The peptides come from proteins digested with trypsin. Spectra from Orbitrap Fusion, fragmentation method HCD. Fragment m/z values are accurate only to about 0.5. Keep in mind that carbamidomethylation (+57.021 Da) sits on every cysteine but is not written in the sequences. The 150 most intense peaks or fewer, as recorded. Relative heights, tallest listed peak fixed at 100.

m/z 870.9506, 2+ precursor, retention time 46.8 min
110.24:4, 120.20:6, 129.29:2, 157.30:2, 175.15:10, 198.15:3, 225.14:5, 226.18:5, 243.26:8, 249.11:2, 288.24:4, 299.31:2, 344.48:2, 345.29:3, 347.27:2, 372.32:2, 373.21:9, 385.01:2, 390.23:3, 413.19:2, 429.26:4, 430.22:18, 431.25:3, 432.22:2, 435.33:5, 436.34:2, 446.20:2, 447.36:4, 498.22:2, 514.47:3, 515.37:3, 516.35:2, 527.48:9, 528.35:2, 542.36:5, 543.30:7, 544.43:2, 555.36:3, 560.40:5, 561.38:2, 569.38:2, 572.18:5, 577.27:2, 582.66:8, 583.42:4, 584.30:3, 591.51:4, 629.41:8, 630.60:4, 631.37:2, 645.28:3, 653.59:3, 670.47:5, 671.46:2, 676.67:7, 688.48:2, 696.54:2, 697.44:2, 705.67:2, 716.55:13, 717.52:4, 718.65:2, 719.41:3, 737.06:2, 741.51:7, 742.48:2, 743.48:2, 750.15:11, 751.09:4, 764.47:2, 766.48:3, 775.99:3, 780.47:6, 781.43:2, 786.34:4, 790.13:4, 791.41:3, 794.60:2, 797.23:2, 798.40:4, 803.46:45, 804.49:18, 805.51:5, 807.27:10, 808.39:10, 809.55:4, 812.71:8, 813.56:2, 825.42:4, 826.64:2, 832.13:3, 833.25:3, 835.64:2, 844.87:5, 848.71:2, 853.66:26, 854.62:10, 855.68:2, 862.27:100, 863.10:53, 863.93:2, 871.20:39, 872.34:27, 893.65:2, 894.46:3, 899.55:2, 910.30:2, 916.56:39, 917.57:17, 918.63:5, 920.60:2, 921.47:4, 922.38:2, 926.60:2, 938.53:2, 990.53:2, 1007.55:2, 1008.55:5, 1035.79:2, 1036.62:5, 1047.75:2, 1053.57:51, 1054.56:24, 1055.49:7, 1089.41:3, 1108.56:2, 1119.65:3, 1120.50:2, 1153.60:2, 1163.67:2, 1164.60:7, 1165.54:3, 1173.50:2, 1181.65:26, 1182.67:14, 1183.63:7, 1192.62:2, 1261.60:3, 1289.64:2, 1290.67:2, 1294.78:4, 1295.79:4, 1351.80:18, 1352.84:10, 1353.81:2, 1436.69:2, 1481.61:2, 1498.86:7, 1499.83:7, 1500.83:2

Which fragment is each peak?
110.24 [immonium H], 120.20 [immonium F], 175.15 [y1], 225.14 [b2-H2O], 243.26 [b2], 288.24 [y2], 373.21 [b3-NH3], 390.23 [b3], 429.26 [b4-H2O], 430.22 [b4-NH3], 431.25 [b4-NH3 isotope], 435.33 [y3], 436.34 [y3 isotope], 447.36 [b4], 527.48 [y9²⁺], 542.36 [b5-H2O], 543.30 [b5-NH3], 544.43 [b5-NH3 isotope], 555.36 [y4-NH3], 560.40 [b5], 561.38 [b5 isotope], 629.41 [y5], 688.48 [b6], 716.55 [y6], 717.52 [y6 isotope], 750.15 [y13²⁺], 803.46 [y7], 804.49 [y7 isotope], 807.27 [y14²⁺], 825.42 [b7], 862.27 [precursor-H2O²⁺], 916.56 [y8], 917.57 [y8 isotope], 921.47 [b8-NH3], 922.38 [b8-NH3 isotope], 938.53 [b8], 1007.55 [b9-H2O], 1008.55 [b9-NH3], 1036.62 [y9-NH3], 1053.57 [y9], 1054.56 [y9 isotope], 1163.67 [y10-H2O], 1164.60 [y10-NH3], 1165.54 [y10-NH3 isotope], 1181.65 [y10], 1182.67 [y10 isotope], 1294.78 [y11], 1295.79 [y11 isotope], 1351.80 [y12], 1352.84 [y12 isotope], 1498.86 [y13], 1499.83 [y13 isotope]

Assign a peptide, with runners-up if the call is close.
QNFGLQHLSSGHFLR, probability 0.99

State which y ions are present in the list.
y1, y2, y3, y5, y6, y7, y8, y9, y10, y11, y12, y13 and y14.

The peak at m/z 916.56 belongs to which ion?
The identity of the m/z 916.56 peak is y8: the last 8 residues (LSSGHFLR), charge 1+.